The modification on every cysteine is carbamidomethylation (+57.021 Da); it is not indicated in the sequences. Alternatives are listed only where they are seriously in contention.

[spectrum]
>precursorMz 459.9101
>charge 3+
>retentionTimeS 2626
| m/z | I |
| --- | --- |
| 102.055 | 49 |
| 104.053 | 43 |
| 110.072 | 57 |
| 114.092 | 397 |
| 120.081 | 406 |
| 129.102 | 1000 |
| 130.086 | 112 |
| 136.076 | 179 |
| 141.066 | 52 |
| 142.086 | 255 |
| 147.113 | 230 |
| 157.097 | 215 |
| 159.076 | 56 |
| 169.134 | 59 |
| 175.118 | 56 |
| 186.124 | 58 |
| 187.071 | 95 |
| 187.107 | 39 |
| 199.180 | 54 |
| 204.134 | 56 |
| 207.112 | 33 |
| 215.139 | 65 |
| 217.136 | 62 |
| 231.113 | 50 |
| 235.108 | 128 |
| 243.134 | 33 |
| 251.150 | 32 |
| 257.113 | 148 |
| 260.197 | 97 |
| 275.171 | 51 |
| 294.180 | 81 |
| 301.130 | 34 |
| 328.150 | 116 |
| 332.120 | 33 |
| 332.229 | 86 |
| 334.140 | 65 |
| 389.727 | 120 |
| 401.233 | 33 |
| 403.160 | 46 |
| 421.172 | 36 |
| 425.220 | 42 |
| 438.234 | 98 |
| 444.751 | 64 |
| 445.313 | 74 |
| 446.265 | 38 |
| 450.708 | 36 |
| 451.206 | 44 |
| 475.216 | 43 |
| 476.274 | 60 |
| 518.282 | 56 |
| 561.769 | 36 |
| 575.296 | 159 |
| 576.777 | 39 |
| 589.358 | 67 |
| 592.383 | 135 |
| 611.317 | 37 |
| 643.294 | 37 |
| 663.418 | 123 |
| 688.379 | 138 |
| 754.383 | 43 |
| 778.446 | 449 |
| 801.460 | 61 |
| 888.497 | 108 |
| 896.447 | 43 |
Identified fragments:
147.113 → y1
204.134 → y2
275.171 → y3
438.234 → y4
575.296 → y5
688.379 → y6
801.460 → y7
401.233 → y7++
888.497 → y8
444.751 → y8++
518.282 → y9++
611.317 → y11++
157.097 → b2
130.086 → y1-NH3
186.124 → y2-H2O
187.107 → y2-NH3
129.102 → a2
159.076 → int. AD-CO
187.071 → int. AD
207.112 → int. FS-CO
235.108 → int. FS
251.150 → int. IH
301.130 → int. HY
334.140 → int. ADF
421.172 → int. ADFS
110.072 → Imm-H
120.081 → Imm-F
136.076 → Imm-Y
Leading candidate: GVADFSIIHYAGK
Posterior probability: 0.99
Theoretical neutral mass: 1376.7089 Da
Cleavages seen: 10 of 12
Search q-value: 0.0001
Protein's organism: Psylliodes chrysocephalus
Neutral mass: 1376.708 Da

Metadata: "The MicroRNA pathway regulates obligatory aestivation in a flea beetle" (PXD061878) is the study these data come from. Source organism: Psylliodes chrysocephalus. Sample details: material: whole body, adult females (pool of 4). Cleavage enzyme: trypsin. The measurements used Q Exactive as the mass spectrometer and HCD for fragmentation.